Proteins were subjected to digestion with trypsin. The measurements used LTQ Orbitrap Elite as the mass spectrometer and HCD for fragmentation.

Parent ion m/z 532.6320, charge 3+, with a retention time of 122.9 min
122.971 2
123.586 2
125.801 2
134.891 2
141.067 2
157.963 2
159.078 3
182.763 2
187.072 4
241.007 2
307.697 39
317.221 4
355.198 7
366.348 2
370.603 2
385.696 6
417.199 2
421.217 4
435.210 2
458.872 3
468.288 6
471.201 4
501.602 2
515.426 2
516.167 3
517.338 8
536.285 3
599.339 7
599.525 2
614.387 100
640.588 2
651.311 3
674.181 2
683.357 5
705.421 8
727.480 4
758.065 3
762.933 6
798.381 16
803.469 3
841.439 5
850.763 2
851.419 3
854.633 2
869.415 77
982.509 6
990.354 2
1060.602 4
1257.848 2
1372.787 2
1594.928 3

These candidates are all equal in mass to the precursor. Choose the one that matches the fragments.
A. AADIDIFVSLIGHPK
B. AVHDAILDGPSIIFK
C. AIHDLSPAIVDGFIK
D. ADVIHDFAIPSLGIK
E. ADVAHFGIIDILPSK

Answer: D
The b and y ion matches total 1 for A, 1 for B, 1 for C, 16 for D and 3 for E.

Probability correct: 0.99
Peak assignments: y6 614.387; b8 869.415; y6++ 307.697; b7 798.381; y5 517.338; y13++ 705.421; y11++ 599.339; int(PSLG) 355.198; b9 982.509; y14++ 762.933; y7 727.480; b2 187.072; y10 1060.602; y3 317.221; int(HDFA) 471.201; b5 536.285; b8-H2O 851.419; b6 651.311; a2 159.078; b8++ 435.210